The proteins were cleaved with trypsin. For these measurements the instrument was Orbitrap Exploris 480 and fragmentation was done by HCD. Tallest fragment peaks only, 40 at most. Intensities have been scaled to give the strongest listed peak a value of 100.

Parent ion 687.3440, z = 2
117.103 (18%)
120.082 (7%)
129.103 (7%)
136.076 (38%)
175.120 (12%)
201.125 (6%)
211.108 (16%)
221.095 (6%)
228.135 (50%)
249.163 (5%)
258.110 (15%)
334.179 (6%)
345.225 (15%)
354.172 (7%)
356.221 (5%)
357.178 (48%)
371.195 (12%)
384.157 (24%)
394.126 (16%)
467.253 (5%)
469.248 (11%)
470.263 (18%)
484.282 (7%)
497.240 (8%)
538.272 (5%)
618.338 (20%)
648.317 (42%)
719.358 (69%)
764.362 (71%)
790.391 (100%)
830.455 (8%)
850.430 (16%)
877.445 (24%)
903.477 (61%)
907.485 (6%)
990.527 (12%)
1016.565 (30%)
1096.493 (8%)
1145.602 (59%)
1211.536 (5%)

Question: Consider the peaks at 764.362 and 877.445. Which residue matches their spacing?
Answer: Gap of 113.083 observed, consistent with residue mass 113.084 for leucine or isoleucine (L/I).

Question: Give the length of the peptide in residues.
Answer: Residue count: 11.

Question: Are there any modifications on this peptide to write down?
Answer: No, none to report.

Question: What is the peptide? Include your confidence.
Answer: YGYIIPEYAER
Assignment confidence: very high, 99%

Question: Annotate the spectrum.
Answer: 175.120 y(1) | 538.272 y(4) | 764.362 y(6) | 877.445 y(7) | 990.527 y(8) | 221.095 b(2) | 384.157 b(3) | 497.240 b(4) | 469.248 a(4) | 334.179 internal GYI | 136.076 immonium Y
Further peaks fit a co-eluting peptide: VQELLAAGMDVAR (2+), giving 228.135 b(2) | 345.225 y(3) | 357.178 b(3) | 470.263 b(4) | 648.317 y(6) | 719.358 y(7) | 790.391 y(8) | 903.477 y(9) | 1016.565 y(10) | 1145.602 y(11)